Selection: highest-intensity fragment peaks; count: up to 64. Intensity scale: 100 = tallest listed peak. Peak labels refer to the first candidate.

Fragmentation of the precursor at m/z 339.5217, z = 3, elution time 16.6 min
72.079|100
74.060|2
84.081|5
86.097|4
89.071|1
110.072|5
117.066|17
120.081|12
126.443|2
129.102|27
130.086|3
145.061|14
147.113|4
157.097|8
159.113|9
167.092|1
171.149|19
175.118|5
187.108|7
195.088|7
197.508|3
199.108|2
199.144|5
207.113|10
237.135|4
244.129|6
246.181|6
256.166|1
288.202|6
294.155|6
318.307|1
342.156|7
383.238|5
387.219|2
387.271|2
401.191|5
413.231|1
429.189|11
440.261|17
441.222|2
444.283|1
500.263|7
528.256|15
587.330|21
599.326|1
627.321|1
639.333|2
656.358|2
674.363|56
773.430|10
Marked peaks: y1 147.113 | y1^2+ 74.060 | y2 246.181 | y3 383.238 | y4 440.261 | y5 587.330 | y6 674.363 | y7 773.430 | y7^2+ 387.219 | b2 145.061 | b3 244.129 | y1-H2O 129.102 | y1-NH3 130.086 | y6-H2O 656.358 | a2 117.066 | GV internal 157.097 | VS-CO internal 159.113 | GH-CO internal 167.092 | VV-CO internal 171.149 | VS internal 187.108 | GH internal 195.088 | VV internal 199.144 | HV internal 237.135 | GVV internal 256.166 | GHV internal 294.155 | FGH internal 342.156 | SFGH internal 429.189 | FGHV internal 441.222 | V immonium 72.079 | K-NH3 immonium 84.081 | H immonium 110.072 | F immonium 120.081
Likeliest peptide: SGVVSFGHVK
Assignment confidence: secure
Alternatives: none found
Precursor mass error: -1.8 ppm
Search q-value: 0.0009
Measured neutral mass: 1015.543 Da

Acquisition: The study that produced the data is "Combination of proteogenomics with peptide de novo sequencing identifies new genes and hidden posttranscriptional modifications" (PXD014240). The material is from Sordaria macrospora. Recorded for this sample: strain: R19027 (wild type); genotype: wild type; genome: PRJNA391581; material: mycelium; time: 7 days; medium: BMM liquid medium; method: trypsin digestion, pH 8. The enzyme used for digestion was trypsin.